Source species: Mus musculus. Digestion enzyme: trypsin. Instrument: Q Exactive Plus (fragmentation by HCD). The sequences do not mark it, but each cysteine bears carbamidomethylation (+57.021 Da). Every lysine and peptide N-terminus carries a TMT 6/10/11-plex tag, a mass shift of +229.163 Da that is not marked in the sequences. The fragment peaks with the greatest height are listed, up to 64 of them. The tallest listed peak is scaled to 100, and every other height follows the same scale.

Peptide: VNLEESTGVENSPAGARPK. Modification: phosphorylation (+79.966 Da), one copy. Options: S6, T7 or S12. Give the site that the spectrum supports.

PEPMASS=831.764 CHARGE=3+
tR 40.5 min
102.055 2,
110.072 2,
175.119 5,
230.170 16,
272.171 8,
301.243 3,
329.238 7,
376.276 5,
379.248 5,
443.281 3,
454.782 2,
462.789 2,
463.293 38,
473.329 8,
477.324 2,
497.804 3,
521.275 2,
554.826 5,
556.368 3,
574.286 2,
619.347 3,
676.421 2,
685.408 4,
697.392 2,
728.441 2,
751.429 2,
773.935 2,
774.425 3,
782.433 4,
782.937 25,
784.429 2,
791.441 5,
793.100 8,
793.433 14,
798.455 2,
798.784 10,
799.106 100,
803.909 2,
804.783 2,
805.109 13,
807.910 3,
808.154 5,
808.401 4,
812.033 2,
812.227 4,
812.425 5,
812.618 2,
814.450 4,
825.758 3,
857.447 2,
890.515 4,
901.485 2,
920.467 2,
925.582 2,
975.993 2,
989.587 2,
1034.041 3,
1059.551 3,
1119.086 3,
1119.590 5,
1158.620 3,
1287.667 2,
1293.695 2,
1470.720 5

Take b8 at 1059.551, b9 at 1158.620 and b10 at 1287.667: this evidence fits S12 and not T7. ion(s): b8 at 1059.551, b9 at 1158.620 and b10 at 1287.667 | fits: S12 | does not fit: S6. The modification is located at S12, i.e. VNLEESTGVENS(+79.97)PAGARPK.

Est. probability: 99%
Peak annotations: {"y1": 376.276, "y2": 473.329, "y5^2": 379.248, "y7": 925.582, "y7^2": 463.293, "b1": 329.238, "b2": 443.281, "b3": 556.368, "b4": 685.408, "b5": 814.450, "b6": 901.485, "b8": 1059.551, "b9": 1158.620, "b10": 1287.667, "y7-NH3^2": 454.782, "y8-H3PO4^2": 497.804, "y9-H3PO4^2": 554.826, "y10-H3PO4^2": 619.347, "y12-H3PO4^2": 697.392, "y16-H3PO4^2": 920.467, "y18-H3PO4^2": 1034.041, "b12-H3PO4": 1470.720, "a1": 301.243, "parent-H3PO4^3": 799.106, "parent-H2O^3": 825.758, "E immonium": 102.055, "cleaved tag": 230.170}